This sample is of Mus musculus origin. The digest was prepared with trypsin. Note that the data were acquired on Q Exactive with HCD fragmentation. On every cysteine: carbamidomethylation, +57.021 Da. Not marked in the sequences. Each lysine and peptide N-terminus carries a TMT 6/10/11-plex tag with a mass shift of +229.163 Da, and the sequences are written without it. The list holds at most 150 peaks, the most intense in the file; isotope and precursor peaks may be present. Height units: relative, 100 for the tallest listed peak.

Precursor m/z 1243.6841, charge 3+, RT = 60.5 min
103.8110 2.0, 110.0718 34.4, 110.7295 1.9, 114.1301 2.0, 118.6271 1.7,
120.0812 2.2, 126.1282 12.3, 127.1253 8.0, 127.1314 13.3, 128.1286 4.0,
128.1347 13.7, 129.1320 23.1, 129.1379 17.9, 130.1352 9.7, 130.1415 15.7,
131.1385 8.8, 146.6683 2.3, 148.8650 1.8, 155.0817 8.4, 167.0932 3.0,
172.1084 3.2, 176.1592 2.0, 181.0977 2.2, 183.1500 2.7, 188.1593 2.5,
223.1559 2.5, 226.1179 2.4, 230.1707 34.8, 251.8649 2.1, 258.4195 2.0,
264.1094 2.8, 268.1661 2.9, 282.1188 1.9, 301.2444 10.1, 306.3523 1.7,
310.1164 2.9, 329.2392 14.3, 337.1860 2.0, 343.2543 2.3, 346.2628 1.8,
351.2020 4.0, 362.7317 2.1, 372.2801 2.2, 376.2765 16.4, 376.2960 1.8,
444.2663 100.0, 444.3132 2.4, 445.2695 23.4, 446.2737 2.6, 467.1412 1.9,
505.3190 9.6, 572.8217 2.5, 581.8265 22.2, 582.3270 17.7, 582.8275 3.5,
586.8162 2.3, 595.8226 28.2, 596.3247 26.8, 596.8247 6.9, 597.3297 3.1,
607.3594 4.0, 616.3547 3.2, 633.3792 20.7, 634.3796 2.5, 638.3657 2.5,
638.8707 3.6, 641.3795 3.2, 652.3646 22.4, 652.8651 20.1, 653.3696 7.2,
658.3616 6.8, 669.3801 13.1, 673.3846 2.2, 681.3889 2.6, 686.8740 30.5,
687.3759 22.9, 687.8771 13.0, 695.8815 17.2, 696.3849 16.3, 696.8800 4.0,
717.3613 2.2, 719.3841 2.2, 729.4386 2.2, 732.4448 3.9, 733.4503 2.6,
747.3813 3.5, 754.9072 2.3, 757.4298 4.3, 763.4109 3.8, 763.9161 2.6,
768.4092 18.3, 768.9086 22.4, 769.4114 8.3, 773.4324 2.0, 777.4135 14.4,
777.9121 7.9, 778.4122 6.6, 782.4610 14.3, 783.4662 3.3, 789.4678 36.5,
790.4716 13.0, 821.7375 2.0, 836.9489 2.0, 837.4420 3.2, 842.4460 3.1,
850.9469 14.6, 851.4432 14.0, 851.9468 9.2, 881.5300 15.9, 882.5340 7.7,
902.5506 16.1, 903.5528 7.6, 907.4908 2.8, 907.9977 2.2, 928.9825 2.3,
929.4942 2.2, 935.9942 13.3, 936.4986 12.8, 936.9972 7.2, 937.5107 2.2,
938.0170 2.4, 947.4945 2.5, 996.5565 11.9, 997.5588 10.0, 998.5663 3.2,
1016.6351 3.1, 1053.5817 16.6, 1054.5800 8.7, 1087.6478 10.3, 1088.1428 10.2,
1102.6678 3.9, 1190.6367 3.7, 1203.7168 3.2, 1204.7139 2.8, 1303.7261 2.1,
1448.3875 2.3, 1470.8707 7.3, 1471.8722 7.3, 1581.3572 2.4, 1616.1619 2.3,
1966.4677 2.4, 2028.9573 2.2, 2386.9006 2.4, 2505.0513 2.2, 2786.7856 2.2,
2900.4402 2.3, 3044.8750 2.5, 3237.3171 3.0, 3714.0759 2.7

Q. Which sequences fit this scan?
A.
#1 VDPQLVDGHLSYFLGAIGM[Oxidation]PGLTSLIGVQEK, 99%

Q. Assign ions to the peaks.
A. 110.07 is imm H; 120.08 is imm F; 126.13 is reporter ion; 127.13 is reporter ion; 127.13 is reporter ion; 128.13 is reporter ion; 128.13 is reporter ion; 129.13 is reporter ion; 129.14 is reporter ion; 130.14 is reporter ion; 130.14 is reporter ion; 131.14 is reporter ion; 155.08 is internal PG; 226.12 is internal PQ; 230.17 is whole tag; 268.17 is internal PGL; 301.24 is a1; 310.12 is internal DGH; 329.24 is b1; 376.28 is y1; 444.27 is b2; 445.27 is b2 isotope; 446.27 is b2 2nd isotope; 505.32 is y2; 586.82 is b9-H2O++; 595.82 is b9++; 596.32 is b9++ isotope; 596.82 is b9++ 2nd isotope; 597.33 is b9++ 3rd isotope; 616.35 is y3-NH3; 633.38 is y3; 634.38 is y3 isotope; 641.38 is a4; 652.36 is b10++; 652.87 is b10++ isotope; 653.37 is b10++ 2nd isotope; 669.38 is b4; 686.87 is b11-H2O++; 687.38 is b11-H2O++ isotope; 687.88 is b11-H2O++ 2nd isotope; 695.88 is b11++; 696.38 is b11++ isotope; 732.44 is y4; 733.45 is y4 isotope; 768.41 is b12-H2O++; 768.91 is b12-H2O++ isotope; 769.41 is b12-H2O++ 2nd isotope; 777.41 is b12++; 777.91 is b12++ isotope; 778.41 is b12++ 2nd isotope; 782.46 is b5; 783.47 is b5 isotope; 789.47 is y5; 790.47 is y5 isotope; 850.95 is b13++; 851.44 is b13++ isotope; 851.95 is b13++ 2nd isotope; 881.53 is b6; 882.53 is b6 isotope; 902.55 is y6; 903.55 is y6 isotope; 907.49 is b14++; 908.00 is b14++ isotope; 935.99 is b15++; 936.50 is b15++ isotope; 937.00 is b15++ 2nd isotope; 996.56 is b7; 997.56 is b7 isotope; 998.57 is b7 2nd isotope; 1053.58 is b8; 1054.58 is b8 isotope; 1102.67 is y8; 1190.64 is b9; 1203.72 is y9; 1204.71 is y9 isotope; 1303.73 is b10; 1470.87 is y12; 1471.87 is y12 isotope

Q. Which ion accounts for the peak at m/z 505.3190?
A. The peak at m/z 505.3190 belongs to y2, i.e. the last 2 residues (EK), charge 1+.

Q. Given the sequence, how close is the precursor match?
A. The theoretical value, m/z 1243.6828, yields a relative error of +1.1 ppm.

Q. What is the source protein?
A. Prostaglandin reductase 2 (Ptgr2, Q8VDQ1), residues 117 to 147.

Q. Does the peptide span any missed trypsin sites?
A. Zero missed sites.